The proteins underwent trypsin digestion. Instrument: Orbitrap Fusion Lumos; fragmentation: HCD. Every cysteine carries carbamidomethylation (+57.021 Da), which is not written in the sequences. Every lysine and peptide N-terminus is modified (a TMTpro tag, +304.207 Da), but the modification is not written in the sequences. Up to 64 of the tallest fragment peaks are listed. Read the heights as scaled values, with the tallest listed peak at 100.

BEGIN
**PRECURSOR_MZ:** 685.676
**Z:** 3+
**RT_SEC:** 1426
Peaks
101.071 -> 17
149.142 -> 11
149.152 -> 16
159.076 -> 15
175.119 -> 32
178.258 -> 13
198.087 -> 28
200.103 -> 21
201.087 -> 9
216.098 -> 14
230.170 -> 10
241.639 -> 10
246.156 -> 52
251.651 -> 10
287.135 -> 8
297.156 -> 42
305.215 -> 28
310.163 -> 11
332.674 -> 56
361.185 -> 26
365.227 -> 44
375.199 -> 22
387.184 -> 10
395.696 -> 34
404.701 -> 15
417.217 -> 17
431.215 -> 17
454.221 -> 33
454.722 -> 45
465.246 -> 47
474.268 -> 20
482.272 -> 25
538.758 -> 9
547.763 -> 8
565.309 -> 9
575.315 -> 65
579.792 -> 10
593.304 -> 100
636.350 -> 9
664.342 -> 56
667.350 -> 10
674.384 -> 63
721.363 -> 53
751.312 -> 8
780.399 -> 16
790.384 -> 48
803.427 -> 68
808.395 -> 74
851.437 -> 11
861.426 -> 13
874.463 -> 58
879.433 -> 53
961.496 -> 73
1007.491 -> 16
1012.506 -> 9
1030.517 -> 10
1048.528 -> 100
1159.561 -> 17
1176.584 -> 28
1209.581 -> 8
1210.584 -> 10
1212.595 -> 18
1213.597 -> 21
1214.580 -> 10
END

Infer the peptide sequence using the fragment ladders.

The precursor's neutral mass is 2054.006 Da, given m/z 685.676 and charge 3+.

Take water plus a proton (19.018) as the start and read the y series from the C-terminus:
y1 175.119: +156.101 = R
y2 246.156: +71.037 = A
y3 375.199: +129.043 = E
y4 474.268: +99.069 = V
y5 575.315: +101.047 = T
y6 674.384: +99.069 = V
y7 803.427: +129.043 = E
y8 874.463: +71.036 = A
y9 961.496: +87.033 = S
y10 1048.528: +87.032 = S
y11 1176.584: +128.056 = Q
Intact peptide (MH+) less the final y ion: 878.43 = a gap, left open

b series from the N-terminal end, starting value H+ (1.007):
b1 465.246: +464.239 = C(+57.02) with the terminal +304.21
b2 593.304: +128.058 = Q
b3 664.342: +71.038 = A
b4 721.363: +57.021 = G
b5 808.395: +87.032 = S
b6 879.433: +71.038 = A
b7 1007.491: +128.058 = Q

The spectrum is assigned to CQAGSAQSSAEVTVEAR, calculated mass 2054.002 Da.

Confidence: almost certain, 99%
Assigned peaks:
1048.528 y10
593.304 b2
808.395 b5
961.496 y9
803.427 y7
575.315 y5
674.384 y6
874.463 y8
664.342 b3
721.363 b4
879.433 b6
246.156 y2
790.384 b5-H2O
465.246 b1
175.119 y1
1176.584 y11
305.215 whole tag
198.087 internal-QS-H2O
375.199 y3
200.103 internal-QA
474.268 y4
1159.561 y11-NH3
101.071 Imm-Q
780.399 a5
1007.491 b7
159.076 internal-SA
216.098 internal-QS
861.426 b6-H2O
851.437 a6
1030.517 y10-H2O
579.792 y11-H2O 2+
636.350 a3
201.087 internal-AE
565.309 a2
287.135 internal-SAQ